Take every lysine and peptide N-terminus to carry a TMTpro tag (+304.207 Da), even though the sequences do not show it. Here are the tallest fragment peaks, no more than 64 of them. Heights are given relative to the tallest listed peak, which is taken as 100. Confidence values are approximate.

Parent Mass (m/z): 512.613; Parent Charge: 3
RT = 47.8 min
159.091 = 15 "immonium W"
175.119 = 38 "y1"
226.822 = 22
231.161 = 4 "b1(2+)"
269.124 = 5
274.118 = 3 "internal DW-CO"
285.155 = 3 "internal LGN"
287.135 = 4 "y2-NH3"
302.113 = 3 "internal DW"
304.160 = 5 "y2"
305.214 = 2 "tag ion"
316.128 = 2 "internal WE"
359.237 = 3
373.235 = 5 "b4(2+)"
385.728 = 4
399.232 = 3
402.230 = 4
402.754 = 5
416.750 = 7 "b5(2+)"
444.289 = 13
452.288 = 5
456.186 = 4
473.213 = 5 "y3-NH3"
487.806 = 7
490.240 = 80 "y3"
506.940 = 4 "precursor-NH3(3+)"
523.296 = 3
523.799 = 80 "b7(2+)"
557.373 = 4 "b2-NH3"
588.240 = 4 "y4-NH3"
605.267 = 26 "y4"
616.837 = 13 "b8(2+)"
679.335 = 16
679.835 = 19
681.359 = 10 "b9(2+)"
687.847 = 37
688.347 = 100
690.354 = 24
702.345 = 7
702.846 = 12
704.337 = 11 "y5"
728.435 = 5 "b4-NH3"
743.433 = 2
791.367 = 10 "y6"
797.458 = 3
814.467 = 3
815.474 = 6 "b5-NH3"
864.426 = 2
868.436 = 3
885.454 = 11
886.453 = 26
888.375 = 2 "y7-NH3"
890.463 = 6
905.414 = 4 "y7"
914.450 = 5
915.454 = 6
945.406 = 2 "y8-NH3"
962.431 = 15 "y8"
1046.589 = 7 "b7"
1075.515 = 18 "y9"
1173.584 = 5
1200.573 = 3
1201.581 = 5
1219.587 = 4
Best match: RLGNSVDWER
Probability: 99%
Backbone bonds with an ion: 9 of 9
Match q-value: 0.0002
Order not fixed by the main ion series: none

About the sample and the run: Protein digestion was performed with trypsin. The data come from Orbitrap Fusion Lumos.